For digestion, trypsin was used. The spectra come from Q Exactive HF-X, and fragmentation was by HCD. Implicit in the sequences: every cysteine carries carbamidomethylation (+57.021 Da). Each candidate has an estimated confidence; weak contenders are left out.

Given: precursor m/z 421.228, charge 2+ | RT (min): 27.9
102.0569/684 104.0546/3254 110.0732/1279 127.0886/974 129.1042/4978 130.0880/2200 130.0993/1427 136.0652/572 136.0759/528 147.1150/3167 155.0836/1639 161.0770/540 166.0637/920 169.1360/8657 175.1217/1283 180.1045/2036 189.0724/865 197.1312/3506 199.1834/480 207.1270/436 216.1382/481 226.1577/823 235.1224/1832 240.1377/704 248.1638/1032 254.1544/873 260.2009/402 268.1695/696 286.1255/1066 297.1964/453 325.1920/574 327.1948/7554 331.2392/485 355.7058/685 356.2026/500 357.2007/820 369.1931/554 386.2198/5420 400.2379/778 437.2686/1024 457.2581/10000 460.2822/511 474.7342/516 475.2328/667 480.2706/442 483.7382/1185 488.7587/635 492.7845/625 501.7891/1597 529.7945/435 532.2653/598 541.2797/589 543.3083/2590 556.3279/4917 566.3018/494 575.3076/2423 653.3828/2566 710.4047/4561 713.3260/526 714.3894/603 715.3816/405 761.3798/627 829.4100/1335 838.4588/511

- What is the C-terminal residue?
  R, that is, arginine.

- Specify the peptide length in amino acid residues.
  It contains 8 residues.

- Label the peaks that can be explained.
  y1 +R at 175.1217 | y3 +PN at 386.2198 | y4 +A at 457.2581 | y5 +V at 556.3279 | y6 +P at 653.3828 | y6^2 at 327.1948 | y7 +G at 710.4047 | y7^2 at 355.7058 | b2 +MG at 189.0724 | b3 +P at 286.1255 | y3-NH3 at 369.1931 | a2 at 161.0770 | int GP-CO at 127.0886 | int GP at 155.0836 | int PV-CO at 169.1360 | int PV at 197.1312 | int GPV at 254.1544 | int PVA at 268.1695 | int GPVA at 325.1920 | imm M at 104.0546

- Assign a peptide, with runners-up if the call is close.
  MGPVAPNR
Certainty: firm, 99%

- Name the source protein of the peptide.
  Large ribosomal subunit protein uL3 (rplC, A0A2R7ZTX4, Carnobacterium divergens), residues 146 to 153 (other genes whose proteins hold it: 2).